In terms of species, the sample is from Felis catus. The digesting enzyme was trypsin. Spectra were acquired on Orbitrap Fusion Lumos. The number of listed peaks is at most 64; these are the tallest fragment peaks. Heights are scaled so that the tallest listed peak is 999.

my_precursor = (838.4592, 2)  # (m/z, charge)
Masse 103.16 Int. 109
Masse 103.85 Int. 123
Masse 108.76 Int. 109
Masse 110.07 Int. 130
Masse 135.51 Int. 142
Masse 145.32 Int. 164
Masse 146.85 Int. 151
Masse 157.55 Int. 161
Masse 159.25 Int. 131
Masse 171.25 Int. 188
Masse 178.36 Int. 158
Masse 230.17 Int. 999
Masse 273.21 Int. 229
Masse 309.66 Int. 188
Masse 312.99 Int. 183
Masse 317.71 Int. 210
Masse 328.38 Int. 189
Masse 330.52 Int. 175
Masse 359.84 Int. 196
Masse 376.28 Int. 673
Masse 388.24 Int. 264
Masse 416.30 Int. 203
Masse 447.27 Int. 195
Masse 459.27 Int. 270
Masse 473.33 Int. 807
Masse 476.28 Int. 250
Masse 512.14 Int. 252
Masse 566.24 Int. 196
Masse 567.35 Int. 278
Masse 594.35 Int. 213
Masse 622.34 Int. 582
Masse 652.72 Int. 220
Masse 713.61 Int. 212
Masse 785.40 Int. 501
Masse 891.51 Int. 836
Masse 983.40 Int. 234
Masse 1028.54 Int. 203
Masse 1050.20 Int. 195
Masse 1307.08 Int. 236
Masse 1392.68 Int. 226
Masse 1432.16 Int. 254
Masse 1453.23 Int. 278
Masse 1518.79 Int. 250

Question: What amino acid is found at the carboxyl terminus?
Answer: It is lysine (K).

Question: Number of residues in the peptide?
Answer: The peptide is 11 residues long.

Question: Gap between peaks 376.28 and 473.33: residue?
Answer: Observed 97.05, residue mass 97.05, matched to proline (P).

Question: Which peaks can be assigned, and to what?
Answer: y1 = 376.28, y2 = 473.33, y6 = 891.51, b2 = 388.24, b3 = 459.27, b4 = 622.34, b5 = 785.40, a1 = 273.21, a4 = 594.35, cleaved tag = 230.17

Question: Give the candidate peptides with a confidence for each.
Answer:
#1 [TMT6plex]-ASAYYPSSFPK[TMT6plex], 99%

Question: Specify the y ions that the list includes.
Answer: y1, y2 and y6.

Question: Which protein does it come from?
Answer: Transmembrane protein 119 (TMEM119, A0ABI8A1L8), residues 123 to 133.

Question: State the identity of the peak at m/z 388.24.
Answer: Identity of m/z 388.24: b2 - the first 2 residues (AS), charge 1+.

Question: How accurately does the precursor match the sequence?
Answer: Error +0.9 ppm vs. calculated m/z 838.4584.